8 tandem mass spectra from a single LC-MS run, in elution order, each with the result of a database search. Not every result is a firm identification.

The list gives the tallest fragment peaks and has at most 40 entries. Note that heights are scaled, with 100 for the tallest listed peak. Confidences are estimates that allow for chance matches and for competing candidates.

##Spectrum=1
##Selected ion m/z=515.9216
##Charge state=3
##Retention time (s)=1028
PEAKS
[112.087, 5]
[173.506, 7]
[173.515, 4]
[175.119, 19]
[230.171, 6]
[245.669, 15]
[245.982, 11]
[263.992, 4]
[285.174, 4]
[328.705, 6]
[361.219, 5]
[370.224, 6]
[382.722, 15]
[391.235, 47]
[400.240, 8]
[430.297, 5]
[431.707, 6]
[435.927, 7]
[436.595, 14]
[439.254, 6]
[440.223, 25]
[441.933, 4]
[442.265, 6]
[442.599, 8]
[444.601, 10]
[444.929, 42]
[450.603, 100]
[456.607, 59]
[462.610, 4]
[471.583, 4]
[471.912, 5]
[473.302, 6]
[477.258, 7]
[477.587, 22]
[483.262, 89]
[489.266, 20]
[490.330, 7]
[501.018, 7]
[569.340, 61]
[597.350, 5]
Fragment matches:
ion	m/z
Imm-R-17	112.087
y1	175.119
intact tag	230.171
y5^2	285.174
b5-98^2	440.223
b2	473.302
precursor-98^3	483.262
y5	569.340
Call: [TMT6plex]-SRS[Phospho]RT[Phospho]PPVTR (70%); alternatively [TMT6plex]-S[Phospho]RSRT[Phospho]PPVTR (15%); alternatively other (15%)
Positional isomers that this scan does not fully resolve.

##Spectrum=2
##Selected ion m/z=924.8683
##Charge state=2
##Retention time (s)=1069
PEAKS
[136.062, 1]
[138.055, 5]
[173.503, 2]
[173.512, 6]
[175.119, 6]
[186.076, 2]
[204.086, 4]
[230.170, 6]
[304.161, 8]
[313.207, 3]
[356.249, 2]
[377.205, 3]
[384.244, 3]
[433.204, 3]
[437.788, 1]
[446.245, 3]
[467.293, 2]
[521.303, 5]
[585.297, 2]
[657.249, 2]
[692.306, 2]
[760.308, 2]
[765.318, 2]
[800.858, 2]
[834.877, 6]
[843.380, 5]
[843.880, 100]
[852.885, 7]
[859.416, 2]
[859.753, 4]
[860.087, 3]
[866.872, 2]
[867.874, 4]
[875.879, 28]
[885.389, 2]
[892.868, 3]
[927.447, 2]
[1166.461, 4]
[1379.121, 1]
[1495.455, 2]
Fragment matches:
ion	m/z
y1	175.119
intact tag	230.170
y2	304.161
b1	377.205
b2-64	384.244
y3	433.204
b3-64	521.303
b3	585.297
y6-98	760.308
precursor-98^2	875.879
precursor-64^2	892.868
b7-64	927.447
y10-98	1166.461
Call: [TMT6plex]-M[Oxidation]AHGYGEES[Phospho]EEER (95%)

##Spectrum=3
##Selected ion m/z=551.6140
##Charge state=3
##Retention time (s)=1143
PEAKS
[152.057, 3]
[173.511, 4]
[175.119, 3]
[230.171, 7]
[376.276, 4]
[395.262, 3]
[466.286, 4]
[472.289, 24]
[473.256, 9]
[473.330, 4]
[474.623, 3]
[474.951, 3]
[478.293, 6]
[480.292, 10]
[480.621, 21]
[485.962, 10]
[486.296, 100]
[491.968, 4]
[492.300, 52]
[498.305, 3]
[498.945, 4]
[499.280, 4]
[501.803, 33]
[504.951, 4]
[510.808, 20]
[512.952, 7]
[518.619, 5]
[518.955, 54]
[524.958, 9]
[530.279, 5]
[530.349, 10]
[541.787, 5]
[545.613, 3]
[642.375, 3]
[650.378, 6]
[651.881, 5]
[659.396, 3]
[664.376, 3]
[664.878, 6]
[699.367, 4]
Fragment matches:
ion	m/z
y1	175.119
intact tag	230.171
y5^2	395.262
y8-98^2	501.803
precursor-98^3	518.955
y8-18^2	541.787
precursor-18^3	545.613
y4-17	659.396
Call: [TMT6plex]-S[Phospho]RSGS[Phospho]IK[TMT6plex]GSR (30%); alternatively [TMT6plex]-S[Phospho]RS[Phospho]GSIK[TMT6plex]GSR (25%); alternatively [TMT6plex]-SRS[Phospho]GS[Phospho]IK[TMT6plex]GSR (25%); alternatively other (20%)
Positional isomers that this scan does not fully resolve.

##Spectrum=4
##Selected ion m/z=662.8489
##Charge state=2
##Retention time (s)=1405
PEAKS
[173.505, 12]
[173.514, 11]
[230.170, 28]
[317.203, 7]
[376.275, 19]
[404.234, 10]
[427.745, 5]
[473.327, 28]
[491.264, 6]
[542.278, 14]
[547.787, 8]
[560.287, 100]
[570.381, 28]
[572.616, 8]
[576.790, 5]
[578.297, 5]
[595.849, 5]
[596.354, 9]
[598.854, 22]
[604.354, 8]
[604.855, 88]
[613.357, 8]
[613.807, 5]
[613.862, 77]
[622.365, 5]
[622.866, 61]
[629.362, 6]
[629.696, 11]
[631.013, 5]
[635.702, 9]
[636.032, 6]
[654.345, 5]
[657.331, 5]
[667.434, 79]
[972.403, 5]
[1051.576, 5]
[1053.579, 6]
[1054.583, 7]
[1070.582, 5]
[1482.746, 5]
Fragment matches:
ion	m/z
intact tag	230.170
b1	317.203
y1	376.275
b2	404.234
y2	473.327
b3	491.264
b4-98	560.287
y3	570.381
precursor-98^2	613.862
y4	667.434
Call: [TMT6plex]-SSSS[Phospho]PPPK[TMT6plex] (98%)

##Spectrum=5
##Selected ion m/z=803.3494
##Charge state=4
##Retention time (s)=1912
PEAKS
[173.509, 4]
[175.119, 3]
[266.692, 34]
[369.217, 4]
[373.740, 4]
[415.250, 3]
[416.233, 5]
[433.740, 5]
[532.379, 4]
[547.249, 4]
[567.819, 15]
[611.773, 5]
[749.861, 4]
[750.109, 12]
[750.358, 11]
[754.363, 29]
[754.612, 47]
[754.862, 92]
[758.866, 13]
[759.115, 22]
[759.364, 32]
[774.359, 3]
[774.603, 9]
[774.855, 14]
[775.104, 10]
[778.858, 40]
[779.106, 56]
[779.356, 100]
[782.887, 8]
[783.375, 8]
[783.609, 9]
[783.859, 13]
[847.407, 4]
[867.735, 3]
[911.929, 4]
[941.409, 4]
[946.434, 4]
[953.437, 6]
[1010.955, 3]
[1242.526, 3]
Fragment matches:
ion	m/z
y1	175.119
y2^2	266.692
b5-98^2	369.217
y4^2	373.740
b2	415.250
y2	532.379
y8^2	567.819
precursor-98^4	778.858
precursor-98^4 iso1	779.106
precursor-98^4 iso2	779.356
y12^2	782.887
y13^2	847.407
y14^2	911.929
b6-17	946.434
y16-98^2	1010.955
Call: [TMT6plex]-GQPRS[Phospho]QEES[Phospho]EEGEEDATSEVDK[TMT6plex]R (99%)

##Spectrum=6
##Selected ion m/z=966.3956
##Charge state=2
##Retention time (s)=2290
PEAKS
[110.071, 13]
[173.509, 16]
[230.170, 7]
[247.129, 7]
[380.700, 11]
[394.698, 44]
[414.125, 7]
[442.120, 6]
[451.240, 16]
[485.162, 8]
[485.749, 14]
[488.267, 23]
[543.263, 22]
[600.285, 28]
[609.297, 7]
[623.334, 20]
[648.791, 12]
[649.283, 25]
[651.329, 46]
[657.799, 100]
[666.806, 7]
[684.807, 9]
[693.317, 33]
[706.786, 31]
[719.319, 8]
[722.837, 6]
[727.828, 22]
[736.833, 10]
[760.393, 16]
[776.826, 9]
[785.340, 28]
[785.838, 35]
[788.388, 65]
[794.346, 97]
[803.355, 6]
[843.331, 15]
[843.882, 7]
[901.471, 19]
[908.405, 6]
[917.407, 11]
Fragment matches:
ion	m/z
Imm-H	110.071
intact tag	230.170
y2	247.129
b7-98^2	485.749
b3	488.267
b8-98^2	543.263
b9-98^2	600.285
a4	623.334
b4	651.329
b10-98^2	657.799
b11-98^2	693.317
b10^2	706.786
b12-98^2	736.833
a5	760.393
b5	788.388
b13-98^2	794.346
b13^2	843.331
b14-98^2	843.882
b6	901.471
precursor-98^2	917.407
Call: [TMT6plex]-GSNYHLS[Phospho]DNDASDVE (99%)

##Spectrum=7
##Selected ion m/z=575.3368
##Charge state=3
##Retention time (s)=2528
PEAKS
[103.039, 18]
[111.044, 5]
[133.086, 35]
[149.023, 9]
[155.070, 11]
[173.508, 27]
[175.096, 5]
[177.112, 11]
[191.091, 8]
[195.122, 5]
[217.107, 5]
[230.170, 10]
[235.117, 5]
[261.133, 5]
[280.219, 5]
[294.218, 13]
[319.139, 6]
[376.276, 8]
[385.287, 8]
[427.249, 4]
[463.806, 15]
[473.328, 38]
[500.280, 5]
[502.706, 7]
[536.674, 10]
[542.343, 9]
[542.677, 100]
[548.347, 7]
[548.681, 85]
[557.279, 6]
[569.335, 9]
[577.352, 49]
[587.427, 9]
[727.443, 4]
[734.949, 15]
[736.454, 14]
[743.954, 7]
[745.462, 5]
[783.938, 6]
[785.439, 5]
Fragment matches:
ion	m/z
intact tag	230.170
b1^2	294.218
y1	376.276
b4^2	463.806
y2	473.328
precursor-98^3	542.677
precursor-18^3	569.335
b7-98^2	577.352
b1	587.427
Call: [TMT6plex]-K[TMT6plex]PIETGS[Phospho]PK[TMT6plex] (90%)

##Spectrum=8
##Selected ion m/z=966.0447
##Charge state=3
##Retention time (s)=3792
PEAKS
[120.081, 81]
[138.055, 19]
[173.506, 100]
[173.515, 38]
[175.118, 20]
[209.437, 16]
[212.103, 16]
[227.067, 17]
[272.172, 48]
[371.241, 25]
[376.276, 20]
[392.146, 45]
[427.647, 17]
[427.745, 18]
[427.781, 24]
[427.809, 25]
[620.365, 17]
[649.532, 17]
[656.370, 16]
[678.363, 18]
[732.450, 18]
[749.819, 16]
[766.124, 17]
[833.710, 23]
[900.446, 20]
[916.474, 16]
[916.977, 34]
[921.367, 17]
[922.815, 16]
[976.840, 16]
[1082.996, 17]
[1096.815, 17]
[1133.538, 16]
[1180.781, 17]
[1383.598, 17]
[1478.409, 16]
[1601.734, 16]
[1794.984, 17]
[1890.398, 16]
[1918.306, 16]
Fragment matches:
ion	m/z
Imm-F	120.081
y1	175.118
b2-18	227.067
y2	272.172
y3	371.241
b3	392.146
y6	656.370
y8	900.446
Call: [Acetyl]-SDFVESEAEESEEEY[Phospho]NDEGEVVPR (50%); alternatively [Acetyl]-SDFVES[Phospho]EAEESEEEYNDEGEVVPR (25%); alternatively [Acetyl]-SDFVESEAEES[Phospho]EEEYNDEGEVVPR (15%)
Positional isomers that this scan does not fully resolve.

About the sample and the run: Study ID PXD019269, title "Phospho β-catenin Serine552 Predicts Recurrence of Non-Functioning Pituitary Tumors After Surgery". The sample was obtained from Homo sapiens. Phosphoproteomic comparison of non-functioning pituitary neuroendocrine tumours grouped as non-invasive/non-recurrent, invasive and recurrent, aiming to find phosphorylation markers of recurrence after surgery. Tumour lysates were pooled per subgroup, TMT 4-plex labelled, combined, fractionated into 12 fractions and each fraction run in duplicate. Recorded for this sample: material: pituitary tumour tissue; clinical group: non-functioning pituitary tumour; extract: TiO2 phosphopeptide enrichment; tmt channels: non-invasive/non-recurrent (126), invasive (127, 129), recurrent (130); fraction: bRPLC fraction 11. The sample was digested using trypsin. Instrument = LTQ Orbitrap; fragmentation = HCD.